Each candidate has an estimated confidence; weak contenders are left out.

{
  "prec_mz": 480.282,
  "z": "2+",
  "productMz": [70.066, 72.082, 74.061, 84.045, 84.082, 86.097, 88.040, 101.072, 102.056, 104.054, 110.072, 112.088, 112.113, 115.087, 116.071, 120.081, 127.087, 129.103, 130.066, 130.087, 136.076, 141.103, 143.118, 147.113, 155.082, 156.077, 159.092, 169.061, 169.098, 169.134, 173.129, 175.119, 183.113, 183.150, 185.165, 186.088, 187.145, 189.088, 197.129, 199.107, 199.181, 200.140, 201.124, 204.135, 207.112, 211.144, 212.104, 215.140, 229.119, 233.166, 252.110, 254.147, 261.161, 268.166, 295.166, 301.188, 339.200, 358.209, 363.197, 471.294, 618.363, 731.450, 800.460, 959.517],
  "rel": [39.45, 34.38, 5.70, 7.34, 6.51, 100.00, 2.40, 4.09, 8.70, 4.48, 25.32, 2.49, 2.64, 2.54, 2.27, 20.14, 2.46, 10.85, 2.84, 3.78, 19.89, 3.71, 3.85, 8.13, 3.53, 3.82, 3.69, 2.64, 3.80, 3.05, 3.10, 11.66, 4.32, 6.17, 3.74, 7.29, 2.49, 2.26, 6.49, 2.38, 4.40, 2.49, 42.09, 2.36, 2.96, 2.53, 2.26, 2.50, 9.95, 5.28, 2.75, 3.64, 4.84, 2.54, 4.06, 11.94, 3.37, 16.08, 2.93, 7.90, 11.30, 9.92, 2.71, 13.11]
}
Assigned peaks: immonium P at 70.066; immonium K-NH3 at 84.082; immonium L/I at 86.097; a1 at 88.040; immonium F at 120.081; int. GP-CO at 127.087; y1-H2O at 129.103; y1-NH3 at 130.087; y1 at 147.113; int. GP at 155.082; a2 at 201.124; y2 at 204.135; int. GPG at 212.104; b2 at 229.119; int. IF-CO at 233.166; int. IF at 261.161; int. LGP at 268.166; y3 at 301.188; y4 at 358.209; y5 at 471.294; y6 at 618.363; y7 at 731.450
Proposed peptides:
* DIIFLGPGK [99%]
PTMs: none
Calculated monoisotopic mass: 958.5488 Da
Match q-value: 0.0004
Organism: Streptomyces rimosus
Precursor neutral mass: 958.549 Da

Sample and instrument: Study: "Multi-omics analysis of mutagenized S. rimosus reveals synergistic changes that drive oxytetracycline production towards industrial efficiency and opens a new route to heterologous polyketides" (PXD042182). Species sampled: Streptomyces rimosus subsp. rimosus. Proteolysis was carried out with trypsin. MS used: Q Exactive HF. Peaks come from MaxQuant's processed lists, in which most multiply charged fragments are given as 1+.